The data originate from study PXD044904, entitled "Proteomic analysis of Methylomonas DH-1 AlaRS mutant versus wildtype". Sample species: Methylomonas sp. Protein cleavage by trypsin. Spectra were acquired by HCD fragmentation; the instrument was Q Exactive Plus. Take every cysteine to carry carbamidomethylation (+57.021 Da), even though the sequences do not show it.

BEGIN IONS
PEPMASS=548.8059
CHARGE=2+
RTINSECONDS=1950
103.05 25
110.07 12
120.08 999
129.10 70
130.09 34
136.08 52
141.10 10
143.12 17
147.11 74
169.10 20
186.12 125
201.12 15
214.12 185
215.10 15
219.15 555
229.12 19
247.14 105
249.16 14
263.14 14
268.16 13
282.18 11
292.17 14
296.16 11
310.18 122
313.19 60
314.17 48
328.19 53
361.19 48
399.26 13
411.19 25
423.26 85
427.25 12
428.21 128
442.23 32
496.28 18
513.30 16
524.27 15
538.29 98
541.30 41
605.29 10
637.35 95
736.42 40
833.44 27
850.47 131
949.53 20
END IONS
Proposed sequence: FVNVVDLYK, 99%
Formula: C53H81N11O14
Calculated monoisotopic mass: 1095.5964 Da
Precursor error: +0.7 ppm
Explained intensity: 91%
Cleavages seen: 8 of 8
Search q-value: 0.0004
Precursor neutral mass: 1095.597 Da
Stretches of unproven order: none
Explained peaks:
120.08	Imm-F
129.10	y(1)-H2O
130.09	y(1)-NH3
136.08	Imm-Y
147.11	y(1)
186.12	internal VN-CO
201.12	internal DL-CO
214.12	internal VN
215.10	internal VD
219.15	a(2)
229.12	internal DL
247.14	b(2)
292.17	y(2)-H2O
310.18	y(2)
313.19	internal VNV
314.17	internal VVD
328.19	internal VDL
361.19	b(3)
423.26	y(3)
427.25	internal VVDL
428.21	internal NVVD
538.29	y(4)
637.35	y(5)
736.42	y(6)
833.44	y(7)-NH3
850.47	y(7)
949.53	y(8)